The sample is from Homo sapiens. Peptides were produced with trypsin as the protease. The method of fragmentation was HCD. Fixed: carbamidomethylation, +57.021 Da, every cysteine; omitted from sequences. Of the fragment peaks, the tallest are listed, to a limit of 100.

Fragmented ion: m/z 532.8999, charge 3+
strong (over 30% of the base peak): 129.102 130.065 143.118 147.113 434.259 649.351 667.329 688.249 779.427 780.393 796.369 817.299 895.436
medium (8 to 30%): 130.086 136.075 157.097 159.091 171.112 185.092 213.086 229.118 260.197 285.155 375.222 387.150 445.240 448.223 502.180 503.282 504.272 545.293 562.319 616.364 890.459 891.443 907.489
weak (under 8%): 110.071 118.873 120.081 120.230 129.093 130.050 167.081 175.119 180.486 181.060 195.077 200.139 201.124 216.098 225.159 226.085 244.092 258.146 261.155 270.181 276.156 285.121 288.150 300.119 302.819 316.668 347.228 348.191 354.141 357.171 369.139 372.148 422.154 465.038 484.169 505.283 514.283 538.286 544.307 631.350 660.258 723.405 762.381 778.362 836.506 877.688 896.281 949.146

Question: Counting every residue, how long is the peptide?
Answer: 14 residues.

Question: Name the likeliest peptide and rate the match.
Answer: DPSSDWEMSQSSIK, probability 0.99

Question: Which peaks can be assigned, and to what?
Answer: 649.351 -> y6 | 129.102 -> y1-H2O | 780.393 -> y7 | 688.249 -> b6 | 817.299 -> b7 | 147.113 -> y1 | 434.259 -> y4 | 502.180 -> b5 | 562.319 -> y5 | 260.197 -> y2 | 387.150 -> b4 | 185.092 -> a2 | 159.091 -> immonium W | 545.293 -> y5-NH3 | 213.086 -> b2 | 130.086 -> y1-NH3 | 660.258 -> a6 | 762.381 -> y7-H2O | 347.228 -> y3 | 484.169 -> b5-H2O | 369.139 -> b4-H2O | 300.119 -> b3 | 544.307 -> y5-H2O | 195.077 -> b2-H2O | 316.668 -> y6-NH3++